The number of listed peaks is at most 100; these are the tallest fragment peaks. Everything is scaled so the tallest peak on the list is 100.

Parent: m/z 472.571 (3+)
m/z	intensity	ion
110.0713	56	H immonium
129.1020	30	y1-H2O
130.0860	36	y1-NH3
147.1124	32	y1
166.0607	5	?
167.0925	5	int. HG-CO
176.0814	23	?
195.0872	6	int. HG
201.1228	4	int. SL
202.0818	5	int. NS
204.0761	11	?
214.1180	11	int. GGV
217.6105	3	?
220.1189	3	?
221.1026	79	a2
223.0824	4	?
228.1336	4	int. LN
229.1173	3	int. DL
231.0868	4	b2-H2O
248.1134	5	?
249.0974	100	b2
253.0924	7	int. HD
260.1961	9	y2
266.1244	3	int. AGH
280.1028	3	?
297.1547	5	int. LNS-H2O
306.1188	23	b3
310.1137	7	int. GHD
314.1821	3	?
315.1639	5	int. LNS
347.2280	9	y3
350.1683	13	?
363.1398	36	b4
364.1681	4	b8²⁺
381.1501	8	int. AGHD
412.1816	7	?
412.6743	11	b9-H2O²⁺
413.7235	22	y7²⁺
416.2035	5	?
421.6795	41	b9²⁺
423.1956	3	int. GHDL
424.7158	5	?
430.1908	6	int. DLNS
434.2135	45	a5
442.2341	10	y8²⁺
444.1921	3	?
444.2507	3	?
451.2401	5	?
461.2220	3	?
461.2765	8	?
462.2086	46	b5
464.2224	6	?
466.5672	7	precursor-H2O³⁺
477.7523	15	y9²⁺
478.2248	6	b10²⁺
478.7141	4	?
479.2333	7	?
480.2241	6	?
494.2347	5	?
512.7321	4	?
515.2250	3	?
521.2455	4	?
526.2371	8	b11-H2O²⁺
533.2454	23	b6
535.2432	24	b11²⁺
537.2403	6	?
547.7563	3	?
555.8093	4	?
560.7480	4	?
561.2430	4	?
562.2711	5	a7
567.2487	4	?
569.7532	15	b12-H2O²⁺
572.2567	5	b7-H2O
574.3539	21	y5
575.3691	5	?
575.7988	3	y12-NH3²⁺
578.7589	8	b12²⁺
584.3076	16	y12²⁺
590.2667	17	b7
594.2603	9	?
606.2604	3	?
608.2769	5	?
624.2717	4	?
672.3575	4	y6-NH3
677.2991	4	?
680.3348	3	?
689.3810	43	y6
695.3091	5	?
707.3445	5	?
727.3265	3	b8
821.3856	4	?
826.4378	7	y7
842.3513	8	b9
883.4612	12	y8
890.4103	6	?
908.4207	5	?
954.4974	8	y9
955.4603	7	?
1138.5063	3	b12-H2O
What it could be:
1) [Gln->pyro-Glu]-QHGGVAGHDLNSLK	99%
PTMs: cyclisation to pyroglutamate on the N-terminus; Formula: C60H94N20O20; Calculated monoisotopic mass: 1414.6953 Da; Matched intensity: 79%; Bond coverage: 12 of 13; Protein's organism: Homo sapiens; Residues the ladder does not order: Q1-H2

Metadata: The sample material stems from Homo sapiens. Digest: trypsin. These are HCD spectra.